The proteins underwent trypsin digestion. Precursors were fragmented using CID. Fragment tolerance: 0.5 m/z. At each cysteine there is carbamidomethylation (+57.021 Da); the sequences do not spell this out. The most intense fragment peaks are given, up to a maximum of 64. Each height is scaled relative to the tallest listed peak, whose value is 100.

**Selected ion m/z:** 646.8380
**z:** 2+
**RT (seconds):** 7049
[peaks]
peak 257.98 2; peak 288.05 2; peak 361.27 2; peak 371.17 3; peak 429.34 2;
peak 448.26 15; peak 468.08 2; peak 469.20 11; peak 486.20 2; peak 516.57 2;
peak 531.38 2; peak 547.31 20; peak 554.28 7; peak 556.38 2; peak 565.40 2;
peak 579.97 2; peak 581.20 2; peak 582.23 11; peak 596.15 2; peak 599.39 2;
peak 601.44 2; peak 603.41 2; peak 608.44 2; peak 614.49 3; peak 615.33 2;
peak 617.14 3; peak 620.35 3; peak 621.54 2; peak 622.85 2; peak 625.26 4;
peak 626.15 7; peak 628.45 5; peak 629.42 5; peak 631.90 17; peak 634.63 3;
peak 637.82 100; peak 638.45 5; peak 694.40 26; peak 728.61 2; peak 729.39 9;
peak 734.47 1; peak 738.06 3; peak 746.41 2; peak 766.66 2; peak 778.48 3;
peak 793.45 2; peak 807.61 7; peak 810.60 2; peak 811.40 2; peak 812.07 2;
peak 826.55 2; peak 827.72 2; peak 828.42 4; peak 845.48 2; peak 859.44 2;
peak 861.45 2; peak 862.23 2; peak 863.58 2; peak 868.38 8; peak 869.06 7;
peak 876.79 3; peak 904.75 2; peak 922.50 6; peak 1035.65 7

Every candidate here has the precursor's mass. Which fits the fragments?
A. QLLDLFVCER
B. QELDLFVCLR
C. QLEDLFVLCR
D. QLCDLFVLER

Pick B, QELDLFVCLR. Ion matches (b and y): 0 for A, 13 for B, 10 for C and 2 for D.

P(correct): 99%
Explained peaks: p-18^2 (637.82) | y5 (694.40) | y4 (547.31) | y3 (448.26) | b5-17 (582.23) | b4-17 (469.20) | b6-17 (729.39) | y6 (807.61) | y8 (1035.65) | y7 (922.50) | b7-17 (828.42) | b3 (371.17) | b7 (845.48)